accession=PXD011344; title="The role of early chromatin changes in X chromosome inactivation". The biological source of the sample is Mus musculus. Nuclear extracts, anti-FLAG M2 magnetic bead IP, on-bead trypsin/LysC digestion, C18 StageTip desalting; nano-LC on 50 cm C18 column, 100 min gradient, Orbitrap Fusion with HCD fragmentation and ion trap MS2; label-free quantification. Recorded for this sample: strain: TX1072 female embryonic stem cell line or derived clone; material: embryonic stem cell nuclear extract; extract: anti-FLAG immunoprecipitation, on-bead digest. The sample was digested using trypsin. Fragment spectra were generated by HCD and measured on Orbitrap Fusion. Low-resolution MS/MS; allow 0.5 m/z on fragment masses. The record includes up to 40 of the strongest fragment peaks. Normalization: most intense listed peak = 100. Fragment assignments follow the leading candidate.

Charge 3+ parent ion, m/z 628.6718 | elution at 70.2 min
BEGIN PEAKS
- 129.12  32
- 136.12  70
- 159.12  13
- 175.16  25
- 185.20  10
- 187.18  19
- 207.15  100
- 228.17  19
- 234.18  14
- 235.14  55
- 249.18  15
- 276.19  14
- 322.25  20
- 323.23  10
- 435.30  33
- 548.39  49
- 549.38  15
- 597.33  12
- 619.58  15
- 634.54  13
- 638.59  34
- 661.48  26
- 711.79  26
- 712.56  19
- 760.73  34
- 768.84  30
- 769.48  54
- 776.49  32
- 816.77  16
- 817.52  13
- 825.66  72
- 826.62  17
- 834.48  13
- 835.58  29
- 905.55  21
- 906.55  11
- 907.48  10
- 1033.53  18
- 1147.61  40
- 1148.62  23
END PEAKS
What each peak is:
| m/z | ion |
|---|---|
| 136.12 | imm Y |
| 175.16 | y1 |
| 207.15 | a2 |
| 235.14 | b2 |
| 322.25 | y2 |
| 435.30 | y3 |
| 548.39 | y4 |
| 549.38 | y4 isotope |
| 638.59 | y10²⁺ |
| 661.48 | y5 |
| 711.79 | y11²⁺ |
| 768.84 | y12²⁺ |
| 776.49 | y6 |
| 825.66 | y13²⁺ |
| 834.48 | b7-NH3 |
| 905.55 | y7 |
| 906.55 | y7 isotope |
| 1033.53 | y8 |
| 1147.61 | y9 |
| 1148.62 | y9 isotope |
Possible sequences:
1. AYINFKNQEDILLFR (high)
Mass error: -0.3 ppm
Matched intensity: 65%
Bonds covered: 13 of 14
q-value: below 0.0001
Source protein: UPF3 regulator of nonsense transcripts homolog B (yeast) (Upf3b, Q3ULL6)
Residues: 97-111
Neutral mass: 1882.994 Da